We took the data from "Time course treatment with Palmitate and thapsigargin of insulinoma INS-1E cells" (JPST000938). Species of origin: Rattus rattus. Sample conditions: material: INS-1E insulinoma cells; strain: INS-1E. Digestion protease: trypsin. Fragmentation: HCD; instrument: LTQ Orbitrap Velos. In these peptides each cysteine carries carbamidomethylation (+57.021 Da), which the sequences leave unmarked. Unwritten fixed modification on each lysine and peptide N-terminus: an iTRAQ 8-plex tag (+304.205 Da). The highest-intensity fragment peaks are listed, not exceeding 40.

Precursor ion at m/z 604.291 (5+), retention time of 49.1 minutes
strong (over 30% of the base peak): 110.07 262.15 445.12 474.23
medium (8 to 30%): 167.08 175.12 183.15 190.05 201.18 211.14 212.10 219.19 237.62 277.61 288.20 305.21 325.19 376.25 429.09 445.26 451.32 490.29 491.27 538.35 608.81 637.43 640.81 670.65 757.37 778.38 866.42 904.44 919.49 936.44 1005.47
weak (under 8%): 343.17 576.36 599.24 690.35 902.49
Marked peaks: imm. H = 110.07; y1 = 175.12; PL-CO internal = 183.15; PL internal = 211.14; NP internal = 212.10; y4²⁺ = 237.62; y2 = 262.15; intact tag = 305.21; PLN internal = 325.19; y6²⁺ = 343.17; b1 = 376.25; y4 = 474.23; b2 = 490.29; b9²⁺ = 640.81; b10²⁺ = 690.35; b18³⁺ = 778.38; b14²⁺ = 936.44
Rank 1: ANM(ox)GVSREDVTFEDHPLNPNPDSR (0.90)
Modifications: oxidation on M3
Molecular formula: C119[13C]7H197N38[15N]O45S
Calculated mass: 3016.4252 Da
Explained intensity: 51%
Backbone bonds with an ion: 9 of 23
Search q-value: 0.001
Precursor neutral mass: 3016.419 Da
Residues the ladder does not order: M3-D9, T11-D14, H15-N18, P19-N20, P21-D22